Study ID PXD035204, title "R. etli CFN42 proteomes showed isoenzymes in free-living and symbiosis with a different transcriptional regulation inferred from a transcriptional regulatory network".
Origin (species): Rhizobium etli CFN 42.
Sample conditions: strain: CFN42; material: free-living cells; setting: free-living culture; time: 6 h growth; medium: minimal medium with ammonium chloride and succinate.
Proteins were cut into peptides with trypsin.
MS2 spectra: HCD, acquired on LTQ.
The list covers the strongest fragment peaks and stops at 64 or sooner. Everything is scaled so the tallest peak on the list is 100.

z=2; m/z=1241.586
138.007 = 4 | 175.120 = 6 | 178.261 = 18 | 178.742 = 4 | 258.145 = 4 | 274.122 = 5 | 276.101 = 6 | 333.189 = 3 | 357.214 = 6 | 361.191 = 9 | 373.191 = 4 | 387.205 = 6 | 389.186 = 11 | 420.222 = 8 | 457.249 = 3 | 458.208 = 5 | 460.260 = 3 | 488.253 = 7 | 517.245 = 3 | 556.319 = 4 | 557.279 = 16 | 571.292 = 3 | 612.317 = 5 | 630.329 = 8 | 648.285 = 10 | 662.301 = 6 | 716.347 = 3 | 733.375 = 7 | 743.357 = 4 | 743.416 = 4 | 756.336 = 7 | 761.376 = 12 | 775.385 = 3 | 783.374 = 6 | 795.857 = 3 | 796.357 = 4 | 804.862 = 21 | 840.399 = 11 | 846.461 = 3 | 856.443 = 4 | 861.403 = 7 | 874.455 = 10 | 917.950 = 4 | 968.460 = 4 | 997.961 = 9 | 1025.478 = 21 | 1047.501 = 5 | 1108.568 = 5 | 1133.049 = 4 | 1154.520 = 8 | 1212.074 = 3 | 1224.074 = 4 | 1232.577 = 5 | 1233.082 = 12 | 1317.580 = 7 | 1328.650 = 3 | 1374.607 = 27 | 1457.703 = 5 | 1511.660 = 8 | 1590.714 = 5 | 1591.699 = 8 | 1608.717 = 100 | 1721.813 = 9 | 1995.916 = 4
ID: MSGLVC[+57.0215]LLPHGYEGQGPEHSSAR (prob. 0.99)
PTMs: carbamidomethylation on C6
Molecular formula: C105H164N32O34S2
Calculated monoisotopic mass: 2481.1529 Da
Intensity explained: 84%
Cleavages seen: 18 of 22
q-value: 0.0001
Species: Rhizobium etli
Observed mass: 2481.157 Da
Stretches of unproven order: M1-G3, P17-E18, S21-A22
Fragment ions:
175.120 y1 +R
333.189 y3 +SA
420.222 y4 +S
557.279 y5 +H
783.374 y7 +PE
840.399 y8 +G
968.460 y9 +Q
1025.478 y10 +G
1154.520 y11 +E
1317.580 y12 +Y
1374.607 y13 +G
1511.660 y14 +H
756.336 y14^2
1608.717 y15 +P
804.862 y15^2
1721.813 y16 +L
861.403 y16^2
917.950 y17^2 +L
997.961 y18^2 +C[+57.0215]
1047.501 y19^2 +V
276.101 b3 +MSG
389.186 b4 +L
488.253 b5 +V
648.285 b6 +C[+57.0215]
761.376 b7 +L
874.455 b8 +L
1108.568 b10 +PH
1328.650 b12 +GY
1457.703 b13 +E
1590.714 y15-H2O
1591.699 y15-NH3
795.857 y15-H2O^2
796.357 y15-NH3^2
743.357 b7-H2O
856.443 b8-H2O
361.191 a4
460.260 a5
733.375 a7
846.461 a8
1232.577 parent-H2O^2
1233.082 parent-NH3^2
258.145 internal-SGL
274.122 internal-C[+57.0215]L
357.214 internal-SGLV
373.191 internal-LVC[+57.0215]
387.205 internal-C[+57.0215]LL